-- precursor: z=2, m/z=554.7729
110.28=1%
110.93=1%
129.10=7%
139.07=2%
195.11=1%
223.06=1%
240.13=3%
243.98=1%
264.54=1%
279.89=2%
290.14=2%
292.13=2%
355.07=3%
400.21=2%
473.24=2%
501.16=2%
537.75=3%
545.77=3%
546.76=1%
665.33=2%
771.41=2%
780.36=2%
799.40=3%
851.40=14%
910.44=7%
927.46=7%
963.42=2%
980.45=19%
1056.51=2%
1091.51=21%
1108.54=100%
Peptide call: KEADRAQQY
How sure: 99%
Molecular formula: C46H73N15O17
Theoretical neutral mass: 1107.5309 Da
Explained intensity: 75%
Cleavages seen: 6 of 8
Protein: Formin-binding protein 1 (FNBP1, Q96RU3)
Residues the ladder does not order: R5-Q7
Peak assignments: [(240.13, "b(2)-H2O"), (292.13, "y(2)-H2O"), (400.21, "b(7)++"), (545.77, "p-H2O++"), (665.33, "y(5)"), (771.41, "a(7)"), (780.36, "y(6)"), (799.40, "b(7)"), (851.40, "y(7)"), (910.44, "b(8)-NH3"), (927.46, "b(8)"), (980.45, "y(8)"), (1108.54, "p")]

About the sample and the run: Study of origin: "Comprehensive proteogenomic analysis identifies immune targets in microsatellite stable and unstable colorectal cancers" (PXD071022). This sample is of Homo sapiens origin. Recorded for this sample: material: primary tumor tissue (sigmoid colon); clinical group: colon adenocarcinoma; extract: HLA class I peptides (W6/32 immunoprecipitation). Digestion enzyme: none used. The mass spectrometer used for acquisition was Orbitrap Ascend.